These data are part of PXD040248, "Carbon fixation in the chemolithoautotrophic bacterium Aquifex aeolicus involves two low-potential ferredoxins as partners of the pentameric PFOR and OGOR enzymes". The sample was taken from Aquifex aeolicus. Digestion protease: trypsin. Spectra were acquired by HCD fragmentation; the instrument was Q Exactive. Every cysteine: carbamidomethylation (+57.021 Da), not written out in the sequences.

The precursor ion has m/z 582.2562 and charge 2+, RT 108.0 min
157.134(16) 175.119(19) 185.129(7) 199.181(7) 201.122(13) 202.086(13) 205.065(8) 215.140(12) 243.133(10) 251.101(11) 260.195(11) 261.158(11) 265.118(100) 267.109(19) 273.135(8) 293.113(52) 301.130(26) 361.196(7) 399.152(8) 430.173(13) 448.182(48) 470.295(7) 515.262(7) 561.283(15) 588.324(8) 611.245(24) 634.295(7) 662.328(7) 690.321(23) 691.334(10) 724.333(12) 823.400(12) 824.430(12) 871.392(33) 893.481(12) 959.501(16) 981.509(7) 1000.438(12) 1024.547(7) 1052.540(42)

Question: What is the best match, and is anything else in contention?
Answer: YEFLYHEY
Match confidence: very strong, 99%

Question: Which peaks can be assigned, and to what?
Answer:
261.158 internal-FL
265.118 a2
267.109 internal-HE
273.135 internal-YH-CO
293.113 b2
301.130 internal-YH
430.173 y3-H2O
448.182 y3
561.283 internal-FLYH
611.245 y4
724.333 y5
871.392 y6
1000.438 y7

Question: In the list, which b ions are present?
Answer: b2.

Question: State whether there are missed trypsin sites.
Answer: No missed sites.

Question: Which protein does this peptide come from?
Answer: Polyamine aminopropyltransferase 1 (speE1, O66473), residues 59 to 66.

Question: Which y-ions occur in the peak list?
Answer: y3, y4, y5, y6 and y7.